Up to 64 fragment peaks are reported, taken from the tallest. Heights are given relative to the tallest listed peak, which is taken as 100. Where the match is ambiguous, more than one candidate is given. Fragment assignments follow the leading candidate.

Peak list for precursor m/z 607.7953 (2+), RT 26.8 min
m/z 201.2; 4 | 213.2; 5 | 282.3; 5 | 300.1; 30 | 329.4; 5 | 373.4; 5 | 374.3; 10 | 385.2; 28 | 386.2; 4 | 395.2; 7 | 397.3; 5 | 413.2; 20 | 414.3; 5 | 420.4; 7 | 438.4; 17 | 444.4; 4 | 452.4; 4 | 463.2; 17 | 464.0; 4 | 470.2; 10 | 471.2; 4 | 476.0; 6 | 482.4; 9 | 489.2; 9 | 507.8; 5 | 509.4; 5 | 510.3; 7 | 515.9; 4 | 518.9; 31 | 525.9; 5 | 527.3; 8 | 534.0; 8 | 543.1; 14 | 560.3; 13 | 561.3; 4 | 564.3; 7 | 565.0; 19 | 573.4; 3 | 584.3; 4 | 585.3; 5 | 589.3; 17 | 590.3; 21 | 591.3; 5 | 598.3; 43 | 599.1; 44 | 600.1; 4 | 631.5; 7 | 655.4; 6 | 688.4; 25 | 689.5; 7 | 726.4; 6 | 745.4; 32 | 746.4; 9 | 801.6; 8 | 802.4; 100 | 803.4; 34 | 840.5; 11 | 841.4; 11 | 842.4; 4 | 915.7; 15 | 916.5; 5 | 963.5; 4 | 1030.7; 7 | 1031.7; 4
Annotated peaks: 282.3 = b3-H2O, 300.1 = b3, 374.3 = y3, 385.2 = a4, 395.2 = b4-H2O, 413.2 = b4, 414.3 = b4 iso1, 452.4 = b5-H2O, 470.2 = b5, 489.2 = y4, 509.4 = b6-H2O, 515.9 = y11++, 527.3 = b6, 560.3 = y5, 561.3 = y5 iso1, 564.3 = y12++, 584.3 = b7, 599.1 = p-H2O++, 655.4 = b8, 688.4 = y7, 689.5 = y7 iso1, 726.4 = b9, 745.4 = y8, 746.4 = y8 iso1, 802.4 = y9, 803.4 = y9 iso1, 841.4 = b10, 842.4 = b10 iso1, 915.7 = y10
Call: SPDIGGGAADAQR
Certainty: 99%
Lower-ranked matches: none in contention
Elemental formula: C48H79N17O20; Error: +6.0 ppm; Bonds covered: 10 of 12; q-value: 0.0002; Measured neutral mass: 1213.576 Da; Stretches of unproven order: A11-R13

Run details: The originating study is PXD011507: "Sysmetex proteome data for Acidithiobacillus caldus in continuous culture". Species sampled: Acidithiobacillus caldus. Protease: trypsin. These are CID spectra acquired on LTQ Orbitrap Elite. Fragment m/z values are accurate only to about 0.5.